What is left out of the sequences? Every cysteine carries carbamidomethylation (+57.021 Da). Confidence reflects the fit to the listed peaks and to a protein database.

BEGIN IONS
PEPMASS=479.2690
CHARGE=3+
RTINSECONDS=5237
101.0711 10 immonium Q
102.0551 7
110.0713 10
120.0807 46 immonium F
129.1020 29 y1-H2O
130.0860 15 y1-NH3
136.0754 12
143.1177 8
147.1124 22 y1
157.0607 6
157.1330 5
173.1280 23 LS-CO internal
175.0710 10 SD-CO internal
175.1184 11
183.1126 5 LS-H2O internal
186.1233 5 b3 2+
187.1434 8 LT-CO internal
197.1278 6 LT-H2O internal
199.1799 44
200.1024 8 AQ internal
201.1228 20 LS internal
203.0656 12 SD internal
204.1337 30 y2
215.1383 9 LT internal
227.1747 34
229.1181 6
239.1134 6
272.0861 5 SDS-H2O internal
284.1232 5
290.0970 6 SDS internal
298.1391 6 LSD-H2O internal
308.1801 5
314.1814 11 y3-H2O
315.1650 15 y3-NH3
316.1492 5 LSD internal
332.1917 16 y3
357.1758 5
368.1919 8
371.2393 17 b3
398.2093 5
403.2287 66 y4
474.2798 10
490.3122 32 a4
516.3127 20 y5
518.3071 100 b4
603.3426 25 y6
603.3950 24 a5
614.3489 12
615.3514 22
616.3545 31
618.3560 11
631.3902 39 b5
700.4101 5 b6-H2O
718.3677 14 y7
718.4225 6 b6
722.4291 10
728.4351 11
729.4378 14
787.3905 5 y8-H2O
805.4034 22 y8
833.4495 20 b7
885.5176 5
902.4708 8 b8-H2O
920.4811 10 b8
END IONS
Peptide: RLTFLSDSIAQGK
Certainty: near certain, 99%
Formula: C63H106N18O20
Theoretical neutral mass: 1434.7831 Da
Mass error: +1.5 ppm
Matched intensity: 71%
Order taken from the database: R1-T3

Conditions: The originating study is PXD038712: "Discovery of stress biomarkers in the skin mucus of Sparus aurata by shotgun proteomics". The material is from Sparus aurata. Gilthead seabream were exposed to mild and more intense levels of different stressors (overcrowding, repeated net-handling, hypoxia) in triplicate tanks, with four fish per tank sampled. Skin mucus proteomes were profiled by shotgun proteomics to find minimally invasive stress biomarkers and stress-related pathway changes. Experimental condition: material: skin mucus; treatment: repeated net-handling. enzyme=trypsin. What were the spectra measured on? Q Exactive.